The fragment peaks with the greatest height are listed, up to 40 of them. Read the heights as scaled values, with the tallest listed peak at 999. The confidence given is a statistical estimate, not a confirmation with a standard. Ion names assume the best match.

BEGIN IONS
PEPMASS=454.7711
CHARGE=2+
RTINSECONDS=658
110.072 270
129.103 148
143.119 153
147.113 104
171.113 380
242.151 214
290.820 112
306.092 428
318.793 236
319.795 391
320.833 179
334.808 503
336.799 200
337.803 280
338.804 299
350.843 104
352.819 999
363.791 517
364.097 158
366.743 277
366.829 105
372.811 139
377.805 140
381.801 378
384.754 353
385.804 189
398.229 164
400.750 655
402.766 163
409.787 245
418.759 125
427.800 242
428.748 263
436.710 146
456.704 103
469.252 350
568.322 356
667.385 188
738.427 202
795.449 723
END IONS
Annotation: 110.072 immonium H; 129.103 y1-H2O; 143.119 a2; 147.113 y1; 171.113 b2; 242.151 b3; 398.229 y7^2+; 469.252 y3; 568.322 y4; 667.385 y5; 738.427 y6; 795.449 y7
Sequence: LGAVVH(cam)QK (75%)
Precursor neutral mass: 907.528 Da

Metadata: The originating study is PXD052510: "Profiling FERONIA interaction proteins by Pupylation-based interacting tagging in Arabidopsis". Source species: Arabidopsis thaliana. Recorded for this sample: strain: Col-0; extract: anti-FLAG immunoprecipitation of pupylated proteins. Protease: trypsin. Acquisition details: instrument Orbitrap Fusion Lumos, fragmentation HCD.